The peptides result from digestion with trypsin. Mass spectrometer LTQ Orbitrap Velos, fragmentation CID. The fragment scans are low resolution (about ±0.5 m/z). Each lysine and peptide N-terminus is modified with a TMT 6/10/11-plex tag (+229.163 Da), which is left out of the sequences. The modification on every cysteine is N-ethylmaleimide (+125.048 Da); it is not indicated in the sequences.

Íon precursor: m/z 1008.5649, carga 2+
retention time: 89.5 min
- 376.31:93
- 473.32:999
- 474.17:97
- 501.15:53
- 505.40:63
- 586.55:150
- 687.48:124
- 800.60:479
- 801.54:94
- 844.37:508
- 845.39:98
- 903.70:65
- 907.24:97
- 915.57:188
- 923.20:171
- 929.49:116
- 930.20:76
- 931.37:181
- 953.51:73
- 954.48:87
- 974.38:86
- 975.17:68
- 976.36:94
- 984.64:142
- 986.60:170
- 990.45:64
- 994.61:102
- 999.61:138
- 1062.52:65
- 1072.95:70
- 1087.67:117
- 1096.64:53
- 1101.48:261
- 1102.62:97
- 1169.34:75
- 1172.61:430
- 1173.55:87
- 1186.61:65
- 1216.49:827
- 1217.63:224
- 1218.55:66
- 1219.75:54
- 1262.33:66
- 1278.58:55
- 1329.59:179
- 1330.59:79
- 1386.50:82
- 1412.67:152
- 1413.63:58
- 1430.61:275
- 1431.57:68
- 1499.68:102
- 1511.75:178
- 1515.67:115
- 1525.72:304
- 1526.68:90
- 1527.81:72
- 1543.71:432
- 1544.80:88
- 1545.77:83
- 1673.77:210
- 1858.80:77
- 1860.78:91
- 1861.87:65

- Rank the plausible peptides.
  ITGCDSAVDLTLPK
Posterior probability: 99%

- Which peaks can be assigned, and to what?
  376.31 (y1+); 473.32 (y2+ or a3+); 501.15 (b3+); 586.55 (y3+ or y9++); 687.48 (y4+); 800.60 (y5+); 801.54 (y5+ iso1); 844.37 (b5+); 845.39 (b5+ iso1); 915.57 (y6+); 931.37 (b6+); 974.38 (a7+); 999.61 (parent-H2O++); 1101.48 (b8+); 1102.62 (b8+ iso1); 1172.61 (y9+); 1173.55 (y9+ iso1); 1216.49 (b9+); 1217.63 (b9+ iso1); 1329.59 (b10+); 1330.59 (b10+ iso1); 1412.67 (b11-H2O+); 1430.61 (b11+); 1431.57 (b11+ iso1); 1515.67 (y11+); 1525.72 (b12-H2O+); 1526.68 (b12-H2O+ iso1); 1543.71 (b12+); 1544.80 (b12+ iso1); 1673.77 (y13+)

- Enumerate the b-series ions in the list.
  b3, b5, b6, b8, b9, b10, b11 and b12.

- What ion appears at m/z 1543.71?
  m/z: 1543.71 | Ion: b12+ | Description: the first 12 residues (ITGCDSAVDLTL), charge 1+

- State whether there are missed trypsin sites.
  Missed cleavages: none.